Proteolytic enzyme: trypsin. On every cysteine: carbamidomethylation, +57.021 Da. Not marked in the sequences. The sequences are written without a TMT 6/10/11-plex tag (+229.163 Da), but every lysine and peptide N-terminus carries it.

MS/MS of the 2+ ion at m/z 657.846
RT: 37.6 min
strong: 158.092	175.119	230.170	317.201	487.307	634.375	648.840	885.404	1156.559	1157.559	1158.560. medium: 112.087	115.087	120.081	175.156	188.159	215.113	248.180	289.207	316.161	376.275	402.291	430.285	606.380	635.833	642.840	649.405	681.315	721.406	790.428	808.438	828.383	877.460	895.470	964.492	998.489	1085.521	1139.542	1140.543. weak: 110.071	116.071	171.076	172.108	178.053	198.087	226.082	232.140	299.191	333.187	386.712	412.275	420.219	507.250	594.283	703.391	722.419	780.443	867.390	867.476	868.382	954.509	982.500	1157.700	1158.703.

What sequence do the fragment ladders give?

The precursor is at m/z 657.846, its charge is 2+, and its neutral mass is 1313.677 Da.

y ladder (C-terminus first), start = water + proton (19.018):
y1 175.119: +156.101 = R
y2 232.140: +57.021 = G
y3 333.187: +101.047 = T
y4 420.219: +87.032 = S
y5 507.250: +87.031 = S
y6 594.283: +87.033 = S
y7 681.315: +87.032 = S
y8 828.383: +147.068 = F
y9 885.404: +57.021 = G
y10 998.489: +113.085 = L/I
Last y ion to whole peptide (MH+): 316.20 = S with the terminal +229.16

The b ladder begins at 1.007 (a proton) and is read from the N-terminus:
b1 317.201: +316.194 = S with the terminal +229.16
b2 430.285: +113.084 = L/I
b3 487.307: +57.022 = G
b4 634.375: +147.068 = F
b5 721.406: +87.031 = S
b6 808.438: +87.032 = S
b7 895.470: +87.032 = S
b8 982.500: +87.030 = S
Difference between MH+ less water and the last b ion: 314.17 = residues left unassigned

The spectrum is assigned to SIGFSSSSTGR, calculated mass 1313.678 Da. The steps do not tell L from I, so the letters chosen there are not shown by the ladders.

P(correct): 99%
Fragment annotation:
- 175.119: y1
- 232.140: y2
- 333.187: y3
- 420.219: y4
- 507.250: y5
- 594.283: y6
- 681.315: y7
- 828.383: y8
- 885.404: y9
- 998.489: y10
- 317.201: b1
- 430.285: b2
- 487.307: b3
- 634.375: b4
- 721.406: b5
- 808.438: b6
- 895.470: b7
- 982.500: b8
- 158.092: y1-NH3
- 215.113: y2-NH3
- 316.161: y3-NH3
- 867.390: y9-H2O
- 868.382: y9-NH3
- 412.275: b2-H2O
- 703.391: b5-H2O
- 790.428: b6-H2O
- 877.460: b7-H2O
- 964.492: b8-H2O
- 289.207: a1
- 402.291: a2
- 606.380: a4
- 780.443: a6
- 867.476: a7
- 954.509: a8
- 648.840: parent-H2O^2+
- 112.087: imm. R-NH3
- 120.081: imm. F
- 230.170: whole tag